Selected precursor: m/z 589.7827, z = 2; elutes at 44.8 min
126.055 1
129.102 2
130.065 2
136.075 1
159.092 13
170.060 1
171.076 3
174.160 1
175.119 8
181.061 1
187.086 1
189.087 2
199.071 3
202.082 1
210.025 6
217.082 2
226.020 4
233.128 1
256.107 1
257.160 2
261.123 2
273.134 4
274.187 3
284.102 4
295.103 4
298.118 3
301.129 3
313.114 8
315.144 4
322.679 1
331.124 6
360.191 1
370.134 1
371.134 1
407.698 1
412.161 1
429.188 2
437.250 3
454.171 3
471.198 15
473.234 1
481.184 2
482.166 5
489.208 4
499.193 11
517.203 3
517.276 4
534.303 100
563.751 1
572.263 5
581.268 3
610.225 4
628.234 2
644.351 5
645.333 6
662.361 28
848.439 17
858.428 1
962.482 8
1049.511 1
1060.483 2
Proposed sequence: ESNWQPYVR
Estimated probability: 99%
Molecular formula: C53H75N15O16
Monoisotopic mass: 1177.5516 Da
Error: -0.7 ppm
Matched intensity: 76%
Bonds covered: 8 of 8
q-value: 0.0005
Observed mass: 1177.551 Da
What each peak is:
mz,ion
175.12,y1
274.19,y2
437.25,y3
534.30,y4
662.36,y5
848.44,y6
962.48,y7
1049.51,y8
217.08,b2
331.12,b3
517.20,b4
257.16,y2-NH3
517.28,y4-NH3
645.33,y5-NH3
473.23,y7-NH3^2
199.07,b2-H2O
313.11,b3-H2O
499.19,b4-H2O
628.23,b5-NH3
189.09,a2
489.21,a4
581.27,precursor-NH3^2
202.08,internal SN
233.13,internal PY-CO
261.12,internal PY
273.13,internal NW-CO
301.13,internal NW
315.14,internal WQ
360.19,internal PYV
429.19,internal NWQ
136.08,immonium Y
159.09,immonium W

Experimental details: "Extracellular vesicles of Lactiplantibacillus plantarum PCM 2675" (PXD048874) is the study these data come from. Experimental condition: organism: Lactiplantibacillus plantarum; strain: PCM 2675; material: extracellular vesicles; medium: MRS agar. Enzymatic digestion was performed using trypsin. Spectra from Q Exactive HF.